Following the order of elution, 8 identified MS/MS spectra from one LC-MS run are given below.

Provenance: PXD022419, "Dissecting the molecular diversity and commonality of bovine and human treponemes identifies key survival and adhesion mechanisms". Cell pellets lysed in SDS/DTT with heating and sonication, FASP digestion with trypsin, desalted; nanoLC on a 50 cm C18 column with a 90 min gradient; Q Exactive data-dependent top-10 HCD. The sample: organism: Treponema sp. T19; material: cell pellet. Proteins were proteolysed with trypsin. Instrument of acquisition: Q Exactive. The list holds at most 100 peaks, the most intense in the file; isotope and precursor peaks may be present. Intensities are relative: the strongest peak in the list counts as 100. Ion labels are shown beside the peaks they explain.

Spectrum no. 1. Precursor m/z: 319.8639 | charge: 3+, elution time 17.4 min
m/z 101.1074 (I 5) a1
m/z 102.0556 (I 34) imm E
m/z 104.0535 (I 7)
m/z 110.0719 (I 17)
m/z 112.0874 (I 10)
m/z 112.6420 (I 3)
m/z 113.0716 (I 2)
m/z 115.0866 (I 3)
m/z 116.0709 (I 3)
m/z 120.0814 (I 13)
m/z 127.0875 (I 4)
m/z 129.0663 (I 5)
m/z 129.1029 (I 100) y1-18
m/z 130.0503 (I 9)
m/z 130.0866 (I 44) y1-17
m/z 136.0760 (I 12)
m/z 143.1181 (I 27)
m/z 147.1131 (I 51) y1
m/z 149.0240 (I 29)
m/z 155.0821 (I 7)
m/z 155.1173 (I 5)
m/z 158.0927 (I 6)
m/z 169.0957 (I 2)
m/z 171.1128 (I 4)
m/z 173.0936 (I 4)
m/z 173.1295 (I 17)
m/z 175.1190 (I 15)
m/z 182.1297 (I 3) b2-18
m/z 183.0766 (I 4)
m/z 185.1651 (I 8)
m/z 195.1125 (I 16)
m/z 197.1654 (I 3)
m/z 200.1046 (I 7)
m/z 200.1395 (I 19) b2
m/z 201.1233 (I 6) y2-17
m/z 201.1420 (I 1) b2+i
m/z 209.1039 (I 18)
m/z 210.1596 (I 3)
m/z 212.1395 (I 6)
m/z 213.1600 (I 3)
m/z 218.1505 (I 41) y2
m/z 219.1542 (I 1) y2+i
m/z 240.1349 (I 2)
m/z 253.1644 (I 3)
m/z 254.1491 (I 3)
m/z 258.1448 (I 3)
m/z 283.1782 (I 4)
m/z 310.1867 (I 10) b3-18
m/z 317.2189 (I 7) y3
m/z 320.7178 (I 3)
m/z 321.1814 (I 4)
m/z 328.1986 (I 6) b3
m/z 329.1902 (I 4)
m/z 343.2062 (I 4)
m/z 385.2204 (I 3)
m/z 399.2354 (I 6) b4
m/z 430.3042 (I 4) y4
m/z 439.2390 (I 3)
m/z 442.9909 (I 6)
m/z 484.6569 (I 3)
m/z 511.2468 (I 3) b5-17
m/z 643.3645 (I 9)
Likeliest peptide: KAQAELVAK (0.99)

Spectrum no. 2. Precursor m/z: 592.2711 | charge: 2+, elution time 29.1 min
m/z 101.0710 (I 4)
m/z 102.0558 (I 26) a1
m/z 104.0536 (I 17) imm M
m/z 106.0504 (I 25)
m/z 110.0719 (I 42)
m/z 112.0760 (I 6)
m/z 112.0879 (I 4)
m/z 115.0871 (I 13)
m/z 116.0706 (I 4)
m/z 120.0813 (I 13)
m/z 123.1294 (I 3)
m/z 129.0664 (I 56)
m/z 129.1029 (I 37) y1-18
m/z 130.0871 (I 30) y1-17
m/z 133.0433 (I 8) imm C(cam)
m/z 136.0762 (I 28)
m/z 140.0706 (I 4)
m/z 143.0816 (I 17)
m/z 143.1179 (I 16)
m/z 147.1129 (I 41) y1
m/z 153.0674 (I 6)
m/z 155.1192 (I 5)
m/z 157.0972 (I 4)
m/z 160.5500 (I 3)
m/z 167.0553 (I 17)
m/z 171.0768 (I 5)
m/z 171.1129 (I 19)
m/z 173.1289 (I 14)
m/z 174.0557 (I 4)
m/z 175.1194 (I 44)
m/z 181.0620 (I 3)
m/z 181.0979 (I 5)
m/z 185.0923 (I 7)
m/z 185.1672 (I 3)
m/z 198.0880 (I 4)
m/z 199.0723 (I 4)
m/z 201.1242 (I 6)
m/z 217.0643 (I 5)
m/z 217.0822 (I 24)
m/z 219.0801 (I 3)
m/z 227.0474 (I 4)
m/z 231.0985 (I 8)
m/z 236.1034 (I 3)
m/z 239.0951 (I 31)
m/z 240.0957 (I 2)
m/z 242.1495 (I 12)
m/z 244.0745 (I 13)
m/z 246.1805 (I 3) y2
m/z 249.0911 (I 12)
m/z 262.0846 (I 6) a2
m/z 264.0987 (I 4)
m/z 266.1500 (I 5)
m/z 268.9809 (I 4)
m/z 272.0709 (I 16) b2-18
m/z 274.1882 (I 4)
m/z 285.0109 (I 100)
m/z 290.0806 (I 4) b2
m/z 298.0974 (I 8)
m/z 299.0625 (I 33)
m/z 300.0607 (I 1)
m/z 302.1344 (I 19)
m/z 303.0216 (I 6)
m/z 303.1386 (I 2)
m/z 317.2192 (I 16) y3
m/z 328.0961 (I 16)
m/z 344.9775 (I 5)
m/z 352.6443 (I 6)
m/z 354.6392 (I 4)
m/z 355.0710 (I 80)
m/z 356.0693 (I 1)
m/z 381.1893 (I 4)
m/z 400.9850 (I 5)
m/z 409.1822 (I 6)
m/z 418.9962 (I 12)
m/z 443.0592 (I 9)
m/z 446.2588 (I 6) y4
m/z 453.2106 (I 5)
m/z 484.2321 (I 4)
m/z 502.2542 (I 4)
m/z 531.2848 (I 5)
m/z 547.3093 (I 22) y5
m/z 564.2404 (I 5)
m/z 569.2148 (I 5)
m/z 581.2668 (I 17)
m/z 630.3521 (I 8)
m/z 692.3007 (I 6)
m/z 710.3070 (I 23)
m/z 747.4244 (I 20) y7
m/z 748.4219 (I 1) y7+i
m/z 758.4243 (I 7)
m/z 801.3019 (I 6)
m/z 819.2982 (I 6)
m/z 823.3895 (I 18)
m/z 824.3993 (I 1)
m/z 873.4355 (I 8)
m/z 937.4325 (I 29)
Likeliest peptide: EC(cam)M(ox)SITEAVK (0.99)

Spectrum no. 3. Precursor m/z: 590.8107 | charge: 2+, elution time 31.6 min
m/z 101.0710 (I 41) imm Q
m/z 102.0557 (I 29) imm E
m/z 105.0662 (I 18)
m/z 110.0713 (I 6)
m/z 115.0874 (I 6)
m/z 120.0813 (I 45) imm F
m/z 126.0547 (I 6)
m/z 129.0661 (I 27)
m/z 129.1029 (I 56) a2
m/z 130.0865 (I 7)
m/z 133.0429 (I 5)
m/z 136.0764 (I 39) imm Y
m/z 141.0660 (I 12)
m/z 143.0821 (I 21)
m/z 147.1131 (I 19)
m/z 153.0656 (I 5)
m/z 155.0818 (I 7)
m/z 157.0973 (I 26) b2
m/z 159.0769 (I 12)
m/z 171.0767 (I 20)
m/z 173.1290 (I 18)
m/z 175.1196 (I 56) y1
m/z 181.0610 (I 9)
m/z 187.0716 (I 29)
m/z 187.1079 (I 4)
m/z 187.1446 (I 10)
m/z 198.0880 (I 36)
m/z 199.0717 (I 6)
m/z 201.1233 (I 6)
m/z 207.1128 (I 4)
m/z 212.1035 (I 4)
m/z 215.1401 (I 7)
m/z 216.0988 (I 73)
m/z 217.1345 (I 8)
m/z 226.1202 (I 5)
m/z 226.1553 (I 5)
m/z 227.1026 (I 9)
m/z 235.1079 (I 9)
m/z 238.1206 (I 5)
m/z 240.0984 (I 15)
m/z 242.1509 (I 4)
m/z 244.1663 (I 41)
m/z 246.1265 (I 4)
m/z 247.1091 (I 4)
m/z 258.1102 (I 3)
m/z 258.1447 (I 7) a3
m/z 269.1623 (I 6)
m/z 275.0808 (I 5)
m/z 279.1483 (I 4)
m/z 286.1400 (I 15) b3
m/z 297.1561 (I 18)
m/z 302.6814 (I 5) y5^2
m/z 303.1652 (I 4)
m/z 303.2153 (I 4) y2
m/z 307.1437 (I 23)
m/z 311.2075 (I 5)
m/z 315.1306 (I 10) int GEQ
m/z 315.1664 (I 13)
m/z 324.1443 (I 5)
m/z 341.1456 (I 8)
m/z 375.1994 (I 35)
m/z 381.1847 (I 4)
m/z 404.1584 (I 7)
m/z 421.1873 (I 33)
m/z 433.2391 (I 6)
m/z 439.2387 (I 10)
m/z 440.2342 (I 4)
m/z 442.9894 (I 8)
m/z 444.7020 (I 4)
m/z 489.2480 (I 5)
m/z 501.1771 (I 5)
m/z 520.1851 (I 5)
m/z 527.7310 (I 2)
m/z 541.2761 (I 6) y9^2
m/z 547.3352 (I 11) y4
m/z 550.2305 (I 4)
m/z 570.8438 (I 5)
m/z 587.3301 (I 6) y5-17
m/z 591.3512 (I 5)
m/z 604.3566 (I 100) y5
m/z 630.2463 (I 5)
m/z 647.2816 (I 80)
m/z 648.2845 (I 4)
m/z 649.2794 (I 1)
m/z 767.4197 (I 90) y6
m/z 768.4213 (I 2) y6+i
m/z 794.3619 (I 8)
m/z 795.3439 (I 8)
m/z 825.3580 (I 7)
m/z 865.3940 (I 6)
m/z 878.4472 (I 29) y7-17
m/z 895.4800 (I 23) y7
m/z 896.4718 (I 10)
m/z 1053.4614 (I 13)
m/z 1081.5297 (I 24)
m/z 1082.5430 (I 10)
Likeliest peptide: VGEQYGPFKR (0.99)
Apparently also in the isolation window: NTVAFPENC(cam)K/2 at m/z 590.28, with 147.1131 [y1] | 216.0988 [b2] | 307.1437 [y2] | 315.1664 [b3] | 421.1873 [y3] | 550.2305 [y4] | 647.2816 [y5] | 865.3940 [y7]

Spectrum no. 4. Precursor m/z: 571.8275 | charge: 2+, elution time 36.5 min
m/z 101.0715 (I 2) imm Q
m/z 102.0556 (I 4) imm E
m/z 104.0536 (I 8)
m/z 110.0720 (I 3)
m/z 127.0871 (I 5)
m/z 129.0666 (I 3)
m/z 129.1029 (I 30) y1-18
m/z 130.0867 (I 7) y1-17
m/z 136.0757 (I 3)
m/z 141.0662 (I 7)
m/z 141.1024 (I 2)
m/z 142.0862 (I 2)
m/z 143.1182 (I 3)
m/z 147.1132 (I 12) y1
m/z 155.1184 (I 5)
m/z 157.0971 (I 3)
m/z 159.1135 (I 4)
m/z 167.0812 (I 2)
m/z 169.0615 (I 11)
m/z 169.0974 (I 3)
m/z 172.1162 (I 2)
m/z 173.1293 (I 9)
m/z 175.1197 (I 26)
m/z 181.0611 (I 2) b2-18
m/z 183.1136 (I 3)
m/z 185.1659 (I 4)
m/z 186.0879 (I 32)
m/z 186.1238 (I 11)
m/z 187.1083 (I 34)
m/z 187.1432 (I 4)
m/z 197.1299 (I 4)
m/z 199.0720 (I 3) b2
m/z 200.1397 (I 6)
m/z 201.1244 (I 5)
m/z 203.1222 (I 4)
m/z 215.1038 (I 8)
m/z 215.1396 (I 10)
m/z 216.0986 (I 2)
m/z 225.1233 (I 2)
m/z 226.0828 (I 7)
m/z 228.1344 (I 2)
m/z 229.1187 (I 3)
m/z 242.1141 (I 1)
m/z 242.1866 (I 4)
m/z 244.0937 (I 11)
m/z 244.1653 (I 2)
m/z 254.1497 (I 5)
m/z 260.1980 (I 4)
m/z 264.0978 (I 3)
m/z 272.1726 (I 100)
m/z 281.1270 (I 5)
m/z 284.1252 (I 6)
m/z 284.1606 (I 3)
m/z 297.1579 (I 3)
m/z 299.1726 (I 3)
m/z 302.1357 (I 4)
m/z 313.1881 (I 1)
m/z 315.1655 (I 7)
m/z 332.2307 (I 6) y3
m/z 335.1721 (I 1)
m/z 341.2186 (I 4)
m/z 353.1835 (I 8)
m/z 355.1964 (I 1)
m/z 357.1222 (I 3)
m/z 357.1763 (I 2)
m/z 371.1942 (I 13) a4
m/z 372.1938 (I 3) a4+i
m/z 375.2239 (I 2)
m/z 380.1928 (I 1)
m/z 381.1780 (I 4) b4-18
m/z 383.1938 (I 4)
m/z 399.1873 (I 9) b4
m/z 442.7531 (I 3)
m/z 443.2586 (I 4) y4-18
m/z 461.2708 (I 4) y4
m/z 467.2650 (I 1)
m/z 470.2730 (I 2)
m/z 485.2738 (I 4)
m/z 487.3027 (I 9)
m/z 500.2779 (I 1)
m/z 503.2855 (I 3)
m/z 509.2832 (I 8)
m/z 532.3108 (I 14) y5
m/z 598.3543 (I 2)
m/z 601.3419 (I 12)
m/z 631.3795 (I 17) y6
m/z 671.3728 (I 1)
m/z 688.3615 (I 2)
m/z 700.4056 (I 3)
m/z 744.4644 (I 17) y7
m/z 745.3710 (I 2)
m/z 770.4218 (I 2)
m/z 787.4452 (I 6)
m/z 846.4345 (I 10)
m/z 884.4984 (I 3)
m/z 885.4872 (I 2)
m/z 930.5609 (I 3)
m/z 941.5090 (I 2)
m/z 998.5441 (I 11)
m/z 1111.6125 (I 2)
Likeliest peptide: (pyro)-QSSILVAEGKK (0.90)

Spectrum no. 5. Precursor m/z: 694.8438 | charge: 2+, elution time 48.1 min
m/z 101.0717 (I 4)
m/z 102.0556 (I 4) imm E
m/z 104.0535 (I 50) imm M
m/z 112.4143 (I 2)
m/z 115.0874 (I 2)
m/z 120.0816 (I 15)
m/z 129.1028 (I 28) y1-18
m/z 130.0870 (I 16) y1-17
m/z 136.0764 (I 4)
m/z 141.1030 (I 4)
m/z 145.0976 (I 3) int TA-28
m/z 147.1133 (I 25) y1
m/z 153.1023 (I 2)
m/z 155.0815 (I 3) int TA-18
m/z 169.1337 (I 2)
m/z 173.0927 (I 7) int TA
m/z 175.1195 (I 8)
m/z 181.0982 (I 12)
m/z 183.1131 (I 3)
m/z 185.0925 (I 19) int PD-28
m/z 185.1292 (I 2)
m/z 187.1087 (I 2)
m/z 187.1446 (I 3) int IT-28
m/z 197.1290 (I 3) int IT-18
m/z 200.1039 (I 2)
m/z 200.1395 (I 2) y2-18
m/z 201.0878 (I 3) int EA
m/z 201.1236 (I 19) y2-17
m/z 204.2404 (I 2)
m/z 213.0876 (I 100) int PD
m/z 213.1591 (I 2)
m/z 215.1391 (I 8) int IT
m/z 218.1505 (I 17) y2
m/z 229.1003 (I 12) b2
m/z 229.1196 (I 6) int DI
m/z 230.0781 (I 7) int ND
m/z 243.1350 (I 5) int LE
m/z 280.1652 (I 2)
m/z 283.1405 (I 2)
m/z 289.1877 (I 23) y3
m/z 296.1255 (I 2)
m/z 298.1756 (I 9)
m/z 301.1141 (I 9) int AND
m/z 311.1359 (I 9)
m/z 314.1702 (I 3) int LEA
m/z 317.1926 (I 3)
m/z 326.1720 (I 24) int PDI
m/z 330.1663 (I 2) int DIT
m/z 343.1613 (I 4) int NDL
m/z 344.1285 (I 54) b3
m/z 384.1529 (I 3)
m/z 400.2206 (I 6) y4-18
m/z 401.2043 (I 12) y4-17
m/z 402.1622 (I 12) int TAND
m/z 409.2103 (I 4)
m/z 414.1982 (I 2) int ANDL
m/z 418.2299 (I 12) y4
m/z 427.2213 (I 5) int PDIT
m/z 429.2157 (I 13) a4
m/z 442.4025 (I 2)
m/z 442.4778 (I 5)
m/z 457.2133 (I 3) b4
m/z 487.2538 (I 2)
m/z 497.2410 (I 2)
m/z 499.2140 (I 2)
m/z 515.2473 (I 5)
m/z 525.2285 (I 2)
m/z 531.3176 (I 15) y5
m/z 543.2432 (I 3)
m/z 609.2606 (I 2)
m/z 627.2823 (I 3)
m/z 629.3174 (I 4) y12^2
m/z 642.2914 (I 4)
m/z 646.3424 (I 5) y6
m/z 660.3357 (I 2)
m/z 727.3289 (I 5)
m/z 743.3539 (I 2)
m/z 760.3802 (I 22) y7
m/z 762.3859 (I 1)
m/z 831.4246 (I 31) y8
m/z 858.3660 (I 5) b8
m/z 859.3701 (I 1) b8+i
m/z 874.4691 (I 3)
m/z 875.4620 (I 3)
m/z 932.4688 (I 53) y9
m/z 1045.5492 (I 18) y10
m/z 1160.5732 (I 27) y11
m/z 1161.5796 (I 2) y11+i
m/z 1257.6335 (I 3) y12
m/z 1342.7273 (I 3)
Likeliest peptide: MPDITANDLEAAK (0.99)

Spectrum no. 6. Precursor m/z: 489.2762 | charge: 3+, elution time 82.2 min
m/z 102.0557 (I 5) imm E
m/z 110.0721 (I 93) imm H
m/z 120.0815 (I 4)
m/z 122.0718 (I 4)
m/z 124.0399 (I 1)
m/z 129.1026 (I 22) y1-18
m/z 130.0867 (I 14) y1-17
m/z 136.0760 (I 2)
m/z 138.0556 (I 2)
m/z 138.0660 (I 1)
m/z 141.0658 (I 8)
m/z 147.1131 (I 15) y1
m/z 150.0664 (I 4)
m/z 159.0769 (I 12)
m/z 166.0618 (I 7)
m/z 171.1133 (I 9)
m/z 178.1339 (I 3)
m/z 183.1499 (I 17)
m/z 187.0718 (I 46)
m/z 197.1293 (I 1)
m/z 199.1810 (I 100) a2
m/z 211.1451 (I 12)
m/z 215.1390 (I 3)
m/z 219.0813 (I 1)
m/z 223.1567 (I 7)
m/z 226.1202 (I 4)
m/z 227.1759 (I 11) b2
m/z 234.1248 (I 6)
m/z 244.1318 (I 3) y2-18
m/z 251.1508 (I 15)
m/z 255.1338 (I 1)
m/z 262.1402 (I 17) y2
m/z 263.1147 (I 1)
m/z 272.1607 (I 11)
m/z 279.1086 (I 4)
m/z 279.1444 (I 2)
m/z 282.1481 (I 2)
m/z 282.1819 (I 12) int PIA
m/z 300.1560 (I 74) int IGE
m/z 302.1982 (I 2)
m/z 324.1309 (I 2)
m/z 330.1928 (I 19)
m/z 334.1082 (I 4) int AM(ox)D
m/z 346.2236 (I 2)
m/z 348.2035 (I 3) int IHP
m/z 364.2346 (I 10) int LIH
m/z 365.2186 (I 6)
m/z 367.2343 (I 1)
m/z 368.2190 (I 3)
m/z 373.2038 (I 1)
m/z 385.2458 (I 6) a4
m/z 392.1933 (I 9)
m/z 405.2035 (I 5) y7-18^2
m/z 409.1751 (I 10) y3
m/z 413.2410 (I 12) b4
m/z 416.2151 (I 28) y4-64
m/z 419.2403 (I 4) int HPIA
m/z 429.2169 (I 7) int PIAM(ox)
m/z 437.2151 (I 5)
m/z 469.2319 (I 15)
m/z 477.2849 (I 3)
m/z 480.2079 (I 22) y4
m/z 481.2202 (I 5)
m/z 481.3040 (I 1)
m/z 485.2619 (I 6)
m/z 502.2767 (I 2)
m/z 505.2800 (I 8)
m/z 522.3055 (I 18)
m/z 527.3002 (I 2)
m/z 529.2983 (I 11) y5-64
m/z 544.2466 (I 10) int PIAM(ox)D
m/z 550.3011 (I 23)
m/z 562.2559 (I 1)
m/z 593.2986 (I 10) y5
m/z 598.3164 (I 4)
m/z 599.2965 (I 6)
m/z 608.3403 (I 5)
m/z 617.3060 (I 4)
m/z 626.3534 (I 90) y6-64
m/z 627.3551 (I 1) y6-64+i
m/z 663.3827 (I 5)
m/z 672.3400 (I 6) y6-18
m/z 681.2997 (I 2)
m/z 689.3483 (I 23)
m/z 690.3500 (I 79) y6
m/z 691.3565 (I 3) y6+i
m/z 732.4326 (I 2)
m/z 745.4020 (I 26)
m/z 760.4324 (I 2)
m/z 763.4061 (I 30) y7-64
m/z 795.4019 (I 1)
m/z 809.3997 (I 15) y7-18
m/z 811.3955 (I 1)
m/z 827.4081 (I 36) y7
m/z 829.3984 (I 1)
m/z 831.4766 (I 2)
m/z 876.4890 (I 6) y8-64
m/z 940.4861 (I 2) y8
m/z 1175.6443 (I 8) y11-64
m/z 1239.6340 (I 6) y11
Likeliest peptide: IIGELIHPIAM(ox)DK (0.99)

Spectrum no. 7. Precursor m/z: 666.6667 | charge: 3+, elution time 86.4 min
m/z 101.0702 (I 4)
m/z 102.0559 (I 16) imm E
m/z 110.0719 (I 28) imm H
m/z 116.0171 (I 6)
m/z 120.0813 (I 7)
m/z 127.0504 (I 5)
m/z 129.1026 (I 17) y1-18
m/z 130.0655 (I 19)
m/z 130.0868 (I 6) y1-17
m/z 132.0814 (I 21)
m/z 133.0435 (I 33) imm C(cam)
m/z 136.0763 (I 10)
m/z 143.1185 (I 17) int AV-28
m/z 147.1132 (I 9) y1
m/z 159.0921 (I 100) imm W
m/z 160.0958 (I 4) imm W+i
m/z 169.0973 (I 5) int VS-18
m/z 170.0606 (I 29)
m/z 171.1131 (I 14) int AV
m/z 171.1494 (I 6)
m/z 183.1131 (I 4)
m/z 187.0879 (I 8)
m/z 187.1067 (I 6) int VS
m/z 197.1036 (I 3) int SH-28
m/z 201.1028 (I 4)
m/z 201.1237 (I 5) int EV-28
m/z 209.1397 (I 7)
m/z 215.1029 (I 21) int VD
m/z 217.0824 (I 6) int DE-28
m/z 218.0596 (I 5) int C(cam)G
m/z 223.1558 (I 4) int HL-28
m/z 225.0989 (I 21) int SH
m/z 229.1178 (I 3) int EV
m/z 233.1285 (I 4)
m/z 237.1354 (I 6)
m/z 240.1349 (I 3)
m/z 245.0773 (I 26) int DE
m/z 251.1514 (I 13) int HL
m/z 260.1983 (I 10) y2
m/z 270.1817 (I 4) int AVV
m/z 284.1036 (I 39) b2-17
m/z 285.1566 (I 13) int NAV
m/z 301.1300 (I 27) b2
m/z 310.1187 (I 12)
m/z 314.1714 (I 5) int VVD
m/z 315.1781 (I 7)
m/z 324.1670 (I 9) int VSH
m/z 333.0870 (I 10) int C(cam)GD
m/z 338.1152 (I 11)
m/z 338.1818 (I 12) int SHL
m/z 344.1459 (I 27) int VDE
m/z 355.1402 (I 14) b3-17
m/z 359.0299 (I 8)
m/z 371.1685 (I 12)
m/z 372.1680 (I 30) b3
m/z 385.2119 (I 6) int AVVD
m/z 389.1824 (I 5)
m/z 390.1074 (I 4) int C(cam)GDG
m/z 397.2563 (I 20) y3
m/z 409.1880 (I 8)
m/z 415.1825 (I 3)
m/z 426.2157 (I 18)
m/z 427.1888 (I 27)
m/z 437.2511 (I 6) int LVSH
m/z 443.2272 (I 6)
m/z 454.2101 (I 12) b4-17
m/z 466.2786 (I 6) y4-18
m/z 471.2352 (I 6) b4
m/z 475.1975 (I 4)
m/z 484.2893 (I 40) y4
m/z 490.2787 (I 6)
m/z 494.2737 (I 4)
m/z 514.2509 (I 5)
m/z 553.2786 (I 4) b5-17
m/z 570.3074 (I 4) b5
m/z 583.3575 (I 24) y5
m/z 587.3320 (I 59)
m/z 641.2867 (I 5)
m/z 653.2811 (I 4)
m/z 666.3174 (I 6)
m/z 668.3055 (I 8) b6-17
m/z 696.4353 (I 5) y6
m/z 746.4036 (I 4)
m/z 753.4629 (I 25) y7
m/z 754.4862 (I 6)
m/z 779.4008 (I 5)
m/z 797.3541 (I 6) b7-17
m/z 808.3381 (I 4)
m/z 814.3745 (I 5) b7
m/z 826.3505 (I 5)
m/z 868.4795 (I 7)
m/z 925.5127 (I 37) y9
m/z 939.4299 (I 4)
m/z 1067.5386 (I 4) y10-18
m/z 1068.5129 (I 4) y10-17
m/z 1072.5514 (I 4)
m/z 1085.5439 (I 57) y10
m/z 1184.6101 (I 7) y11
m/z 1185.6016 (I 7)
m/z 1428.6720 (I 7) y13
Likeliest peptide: WNAVVDEVC(cam)GDGLVSHLK (0.99)

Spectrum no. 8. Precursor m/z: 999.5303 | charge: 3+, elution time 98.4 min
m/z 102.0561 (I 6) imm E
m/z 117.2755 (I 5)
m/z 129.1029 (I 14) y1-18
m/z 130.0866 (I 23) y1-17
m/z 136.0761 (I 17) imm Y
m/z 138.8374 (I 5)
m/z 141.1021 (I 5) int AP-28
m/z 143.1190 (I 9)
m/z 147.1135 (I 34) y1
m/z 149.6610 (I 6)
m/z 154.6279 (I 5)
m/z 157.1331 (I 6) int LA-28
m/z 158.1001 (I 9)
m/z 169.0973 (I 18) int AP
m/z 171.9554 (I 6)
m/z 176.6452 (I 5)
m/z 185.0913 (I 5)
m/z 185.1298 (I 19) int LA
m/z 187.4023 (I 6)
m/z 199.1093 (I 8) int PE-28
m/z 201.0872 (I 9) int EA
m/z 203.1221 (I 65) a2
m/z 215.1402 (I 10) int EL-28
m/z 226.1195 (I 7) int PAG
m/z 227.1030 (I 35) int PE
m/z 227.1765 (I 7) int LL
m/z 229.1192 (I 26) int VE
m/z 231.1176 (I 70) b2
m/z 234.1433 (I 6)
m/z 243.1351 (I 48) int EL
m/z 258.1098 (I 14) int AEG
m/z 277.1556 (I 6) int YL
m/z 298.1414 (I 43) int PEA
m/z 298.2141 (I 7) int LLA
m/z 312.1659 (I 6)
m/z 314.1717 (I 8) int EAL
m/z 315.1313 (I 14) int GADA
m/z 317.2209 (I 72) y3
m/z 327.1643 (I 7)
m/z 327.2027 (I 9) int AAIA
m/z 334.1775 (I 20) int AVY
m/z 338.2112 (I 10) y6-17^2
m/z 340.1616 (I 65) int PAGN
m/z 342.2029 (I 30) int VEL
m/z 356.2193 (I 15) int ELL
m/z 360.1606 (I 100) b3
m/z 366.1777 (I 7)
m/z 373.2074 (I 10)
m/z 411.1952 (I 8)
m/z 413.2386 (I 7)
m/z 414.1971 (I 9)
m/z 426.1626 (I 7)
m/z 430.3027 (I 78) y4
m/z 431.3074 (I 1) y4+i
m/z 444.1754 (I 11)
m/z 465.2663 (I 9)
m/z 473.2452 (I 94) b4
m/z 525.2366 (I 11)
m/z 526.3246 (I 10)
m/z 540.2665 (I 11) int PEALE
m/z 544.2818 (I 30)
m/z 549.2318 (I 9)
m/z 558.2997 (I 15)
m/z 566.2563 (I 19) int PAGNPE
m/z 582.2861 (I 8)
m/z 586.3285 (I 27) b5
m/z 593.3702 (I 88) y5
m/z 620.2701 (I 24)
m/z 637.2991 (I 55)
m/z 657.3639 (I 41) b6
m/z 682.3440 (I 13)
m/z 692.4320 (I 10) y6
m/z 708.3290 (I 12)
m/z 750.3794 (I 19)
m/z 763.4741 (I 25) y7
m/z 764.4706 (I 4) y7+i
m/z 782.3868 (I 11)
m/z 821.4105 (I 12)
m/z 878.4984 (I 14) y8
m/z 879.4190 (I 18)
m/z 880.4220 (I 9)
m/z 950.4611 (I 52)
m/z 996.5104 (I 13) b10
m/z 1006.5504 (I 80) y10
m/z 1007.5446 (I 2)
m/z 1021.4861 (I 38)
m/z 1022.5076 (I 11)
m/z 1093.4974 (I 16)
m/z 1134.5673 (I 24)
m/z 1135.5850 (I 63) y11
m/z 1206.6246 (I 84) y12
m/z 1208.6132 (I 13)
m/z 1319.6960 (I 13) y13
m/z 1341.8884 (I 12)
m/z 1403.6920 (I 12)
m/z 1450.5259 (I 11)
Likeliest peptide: MVELLAPAGNPEALEAAIAEGADAVYLGLK (0.99)